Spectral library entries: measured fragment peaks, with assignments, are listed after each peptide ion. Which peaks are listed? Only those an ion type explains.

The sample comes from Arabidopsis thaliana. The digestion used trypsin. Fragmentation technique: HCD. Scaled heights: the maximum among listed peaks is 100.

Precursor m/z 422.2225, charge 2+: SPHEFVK
110.072   81.8 imm H, 120.081   19.8 imm F, 129.102   100.0 y1-H2O, 130.086   94.9 y1-NH3, 147.113   87.2 y1
157.097   37.0 a2, 185.092   26.6 b2, 228.171   4.5 y2-H2O, 235.119   33.8 int. PH, 239.114   16.7 int. HE-CO
246.182   21.6 y2, 249.098   17.6 int. HE-H2O, 249.124   7.8 int. EF-CO, 267.109   73.8 int. HE, 277.119   14.7 int. EF
304.141   39.0 b3-H2O, 322.150   4.2 b3, 330.179   57.1 y5++, 364.160   5.1 int. PHE, 378.705   20.5 y6++
393.250   19.2 y3, 396.167   87.3 int. HEF-H2O, 414.176   48.1 int. HEF, 433.184   8.8 b4-H2O, 451.193   4.9 b4
504.283   11.2 y4-H2O, 513.245   21.9 int. HEFV, 522.293   26.1 y4, 580.249   5.1 b5-H2O, 659.347   23.8 y5
Confidence in the match: firm, 99%

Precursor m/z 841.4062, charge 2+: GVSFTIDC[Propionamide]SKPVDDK
120.081   45.6 imm F, 129.102   100.0 a2, 130.087   9.9 y1-NH3, 147.113   11.9 y1, 157.097   33.7 b2
169.134   9.5 int. PV-CO, 197.129   7.4 int. PV, 207.113   54.9 int. SF-CO, 216.135   10.1 a3, 226.118   39.2 b3-H2O
235.108   27.9 int. SF, 244.129   47.2 b3, 262.085   7.8 int. C[Propionamide]S, 262.140   59.3 y2, 290.080   6.2 int. DC[Propionamide]
312.158   9.8 int. PVD, 318.145   30.0 int. SFT-H2O, 330.166   10.4 int. TID, 336.155   27.1 int. SFT, 377.167   28.3 y3
427.183   23.2 int. PVDD, 573.288   99.5 y5, 788.414   8.9 y7, 962.469   11.3 y8, 1077.480   25.4 y9
1190.562   9.1 y10
Confidence in the match: good, 90%

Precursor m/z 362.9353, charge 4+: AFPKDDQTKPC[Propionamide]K
120.081   100.0 imm F, 129.103   48.4 y1-H2O, 130.087   4.2 y1-NH3, 147.113   4.2 y1, 191.118   40.8 a2
203.067   1.9 int. DD-CO, 219.113   3.2 b2, 226.155   4.9 int. PK, 230.150   3.1 int. TK, 231.061   3.2 int. DD
244.111   10.6 int. PC[Propionamide]-CO, 272.106   13.4 int. PC[Propionamide], 303.150   1.9 y2-H2O, 321.159   15.5 y2, 341.184   2.7 int. PKD
359.159   3.4 int. KDD, 379.206   3.0 y6-H2O++, 379.699   2.5 y6-NH3++, 400.202   3.1 y3-H2O, 410.879   1.5 y10+++
411.215   1.8 y10+++ isotope, 418.212   32.3 y3, 445.727   1.9 y7++, 456.210   3.3 int. PKDD, 460.167   2.3 int. DDQT
503.236   4.1 y8++, 546.307   4.2 y4, 558.770   1.9 y9-NH3++, 567.288   4.5 y9++, 647.354   2.3 y5
1005.472   2.2 y8
Confidence in the match: good, 90%